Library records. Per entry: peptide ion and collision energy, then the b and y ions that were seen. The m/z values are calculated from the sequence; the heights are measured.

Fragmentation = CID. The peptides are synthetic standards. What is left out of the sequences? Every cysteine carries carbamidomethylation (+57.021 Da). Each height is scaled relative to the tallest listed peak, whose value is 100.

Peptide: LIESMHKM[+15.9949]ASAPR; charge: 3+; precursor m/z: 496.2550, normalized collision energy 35
[227.175, 11%] b2
[272.172, 1%] y2
[324.660, 1%] y6 2+
[343.209, 2%] y3
[356.218, 2%] b3
[388.708, 5%] y7 2+
[430.241, 4%] y4
[457.237, 7%] y8 2+
[501.278, 2%] y5
[522.758, 5%] y9 2+
[529.262, 2%] b9 2+
[566.273, 15%] y10 2+
[630.795, 100%] y11 2+
[648.313, 3%] y6
[687.337, 19%] y12 2+
[711.349, 2%] b6
[839.444, 2%] b7

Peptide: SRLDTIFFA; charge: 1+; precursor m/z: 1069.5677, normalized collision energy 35
[357.224, 4%] b3
[472.251, 100%] b4
[573.299, 15%] b5
[686.383, 12%] b6
[833.452, 33%] b7
[980.520, 58%] b8
[982.536, 2%] y8

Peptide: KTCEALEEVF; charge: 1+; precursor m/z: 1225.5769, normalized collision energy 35
[519.223, 5%] b4
[590.260, 11%] b5
[703.344, 26%] b6
[832.387, 42%] b7
[961.430, 42%] b8
[1060.498, 100%] b9

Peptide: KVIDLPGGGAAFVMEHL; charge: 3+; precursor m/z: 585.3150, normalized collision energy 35
[199.605, 10%] y3 2+
[228.171, 6%] b2
[228.644, 2%] b4 2+
[269.161, 5%] y2
[314.660, 3%] y5 2+
[341.255, 12%] b3
[388.194, 14%] y6 2+
[398.203, 12%] y3
[419.245, 3%] b9 2+
[423.713, 13%] y7 2+
[454.764, 31%] b10 2+
[456.282, 8%] b4
[459.231, 1%] y8 2+
[487.742, 2%] y9 2+
[490.282, 50%] b11 2+
[516.253, 2%] y10 2+
[529.244, 43%] y4
[544.763, 2%] y11 2+
[563.816, 51%] b12 2+
[569.366, 19%] b5
[593.290, 3%] y12 2+
[613.351, 48%] b13 2+
[628.312, 36%] y5
[666.419, 2%] b6
[678.871, 21%] b14 2+
[707.345, 2%] y14 2+
[723.440, 3%] b7
[743.392, 15%] b15 2+
[763.887, 2%] y15 2+
[775.381, 34%] y6
[780.461, 2%] b8
[811.922, 100%] b16 2+
[813.421, 32%] y16 2+
[837.483, 4%] b9
[846.418, 11%] y7
[908.520, 12%] b10
[979.557, 8%] b11
[1126.625, 1%] b12

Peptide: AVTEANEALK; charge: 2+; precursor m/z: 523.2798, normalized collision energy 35
[171.113, 11%] b2
[260.197, 3%] y2
[272.160, 6%] b3
[331.234, 3%] y3
[401.203, 5%] b4
[438.227, 100%] y8 2+
[460.277, 3%] y4
[472.240, 5%] b5
[487.761, 3%] y9 2+
[574.320, 12%] y5
[645.357, 25%] y6
[774.399, 16%] y7
[786.363, 3%] b8
[875.447, 69%] y8
[899.447, 8%] b9

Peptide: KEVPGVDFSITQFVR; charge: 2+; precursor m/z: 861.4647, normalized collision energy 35
[258.145, 4%] b2
[357.213, 15%] b3
[363.195, 3%] b7 2+
[421.256, 2%] y3
[425.743, 1%] y7 2+
[436.729, 3%] b8 2+
[454.266, 2%] b4
[480.245, 9%] b9 2+
[511.287, 13%] b5
[536.787, 1%] b10 2+
[549.314, 3%] y4
[587.311, 1%] b11 2+
[606.325, 5%] y10 2+
[610.356, 13%] b6
[650.362, 9%] y5
[651.340, 4%] b12 2+
[683.362, 29%] y12 2+
[724.875, 4%] b13 2+
[725.383, 15%] b7
[732.896, 17%] y13 2+
[763.446, 5%] y6
[774.409, 4%] b14 2+
[797.417, 14%] y14 2+
[850.478, 17%] y7
[872.451, 1%] b8
[997.547, 26%] y8
[1072.567, 2%] b10
[1112.573, 58%] y9
[1173.615, 2%] b11
[1211.642, 72%] y10
[1268.663, 9%] y11
[1365.716, 100%] y12
[1448.742, 1%] b13
[1464.785, 4%] y13
[1547.810, 1%] b14
[1593.827, 4%] y14

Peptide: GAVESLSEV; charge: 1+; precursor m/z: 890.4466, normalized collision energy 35
[444.209, 5%] b5
[447.245, 2%] y4
[534.277, 6%] y5
[557.293, 27%] b6
[644.325, 24%] b7
[663.320, 8%] y6
[762.388, 5%] y7
[773.368, 100%] b8
[833.425, 3%] y8

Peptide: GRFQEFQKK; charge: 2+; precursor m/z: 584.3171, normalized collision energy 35
[214.130, 4%] b2
[275.208, 11%] y2
[275.671, 7%] y4 2+
[361.198, 2%] b3
[383.188, 2%] b6 2+
[403.266, 2%] y3
[404.222, 3%] y6 2+
[447.217, 2%] b7 2+
[477.756, 2%] y7 2+
[489.257, 14%] b4
[511.264, 4%] b8 2+
[550.335, 23%] y4
[555.806, 2%] y8 2+
[618.299, 47%] b5
[679.377, 3%] y5
[765.368, 37%] b6
[807.436, 1%] y6
[893.426, 100%] b7
[954.504, 6%] y7
[1021.521, 67%] b8

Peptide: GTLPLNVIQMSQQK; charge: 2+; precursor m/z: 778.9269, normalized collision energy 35
[275.171, 1%] y2
[403.230, 4%] y3
[482.297, 1%] b5
[490.262, 13%] y4
[621.302, 10%] y5
[643.350, 100%] y11 2+
[695.409, 7%] b7
[699.892, 16%] y12 2+
[749.361, 16%] y6
[750.416, 7%] y13 2+
[808.493, 4%] b8
[862.445, 24%] y7
[936.551, 4%] b9
[961.514, 6%] y8
[1067.592, 6%] b10
[1075.556, 9%] y9
[1154.624, 4%] b11
[1188.641, 2%] y10
[1282.682, 2%] b12
[1285.693, 13%] y11
[1410.741, 2%] b13